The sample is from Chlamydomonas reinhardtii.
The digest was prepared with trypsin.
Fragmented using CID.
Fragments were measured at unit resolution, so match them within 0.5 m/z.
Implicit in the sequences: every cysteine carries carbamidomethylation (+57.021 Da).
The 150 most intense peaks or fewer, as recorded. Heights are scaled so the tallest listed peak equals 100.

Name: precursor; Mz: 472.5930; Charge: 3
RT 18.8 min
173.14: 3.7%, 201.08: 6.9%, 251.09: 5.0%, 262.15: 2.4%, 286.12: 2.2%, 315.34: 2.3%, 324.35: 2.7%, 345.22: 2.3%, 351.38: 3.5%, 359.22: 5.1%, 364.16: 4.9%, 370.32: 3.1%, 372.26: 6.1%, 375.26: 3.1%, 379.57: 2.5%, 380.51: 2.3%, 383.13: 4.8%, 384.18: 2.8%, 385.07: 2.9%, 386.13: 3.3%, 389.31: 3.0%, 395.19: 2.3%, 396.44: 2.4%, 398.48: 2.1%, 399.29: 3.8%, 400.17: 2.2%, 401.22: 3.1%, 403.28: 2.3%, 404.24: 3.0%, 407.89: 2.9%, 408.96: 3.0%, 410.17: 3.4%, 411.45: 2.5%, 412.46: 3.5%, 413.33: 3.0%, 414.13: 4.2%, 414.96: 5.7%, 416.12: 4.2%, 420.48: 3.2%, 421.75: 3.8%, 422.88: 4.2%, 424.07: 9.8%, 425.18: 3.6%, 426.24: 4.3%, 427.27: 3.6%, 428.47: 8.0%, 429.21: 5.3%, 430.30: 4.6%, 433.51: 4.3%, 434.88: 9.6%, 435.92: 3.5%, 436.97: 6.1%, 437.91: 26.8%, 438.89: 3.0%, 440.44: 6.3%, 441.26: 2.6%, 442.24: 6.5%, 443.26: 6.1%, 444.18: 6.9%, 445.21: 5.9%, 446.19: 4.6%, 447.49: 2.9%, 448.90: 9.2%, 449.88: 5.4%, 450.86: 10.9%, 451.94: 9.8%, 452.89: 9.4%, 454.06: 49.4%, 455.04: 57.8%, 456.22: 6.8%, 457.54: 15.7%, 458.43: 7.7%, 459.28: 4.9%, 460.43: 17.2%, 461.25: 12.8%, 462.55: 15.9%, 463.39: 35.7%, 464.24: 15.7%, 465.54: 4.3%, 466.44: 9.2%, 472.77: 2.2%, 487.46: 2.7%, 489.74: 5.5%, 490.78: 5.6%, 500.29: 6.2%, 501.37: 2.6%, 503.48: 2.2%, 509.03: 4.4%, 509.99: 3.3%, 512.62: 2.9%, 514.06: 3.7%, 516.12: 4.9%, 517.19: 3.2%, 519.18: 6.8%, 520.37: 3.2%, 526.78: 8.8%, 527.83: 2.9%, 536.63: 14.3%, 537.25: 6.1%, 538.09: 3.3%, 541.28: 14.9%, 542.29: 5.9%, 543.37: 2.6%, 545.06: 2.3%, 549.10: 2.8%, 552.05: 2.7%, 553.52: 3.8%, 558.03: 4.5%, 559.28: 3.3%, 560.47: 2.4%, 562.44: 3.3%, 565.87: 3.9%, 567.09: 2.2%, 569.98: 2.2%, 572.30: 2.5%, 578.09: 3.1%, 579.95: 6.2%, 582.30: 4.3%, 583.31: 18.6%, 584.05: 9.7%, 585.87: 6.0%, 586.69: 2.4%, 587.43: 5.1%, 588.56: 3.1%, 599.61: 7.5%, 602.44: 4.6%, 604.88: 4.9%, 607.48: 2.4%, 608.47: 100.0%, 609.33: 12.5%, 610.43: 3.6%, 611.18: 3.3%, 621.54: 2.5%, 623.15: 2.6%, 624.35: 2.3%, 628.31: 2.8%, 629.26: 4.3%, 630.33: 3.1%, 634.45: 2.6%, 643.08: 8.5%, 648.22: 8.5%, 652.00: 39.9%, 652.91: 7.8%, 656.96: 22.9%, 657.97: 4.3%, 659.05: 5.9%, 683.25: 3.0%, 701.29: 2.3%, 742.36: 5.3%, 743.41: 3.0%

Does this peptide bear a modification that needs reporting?
None to report.

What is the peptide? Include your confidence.
LSGSFKPAGAGAGAPK
Reliability: 99%

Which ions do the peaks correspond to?
345.22 b4 | 372.26 y4 | 500.29 y6 | 501.37 y6 iso1 | 536.63 y12++ | 608.47 y14++ | 652.00 y15++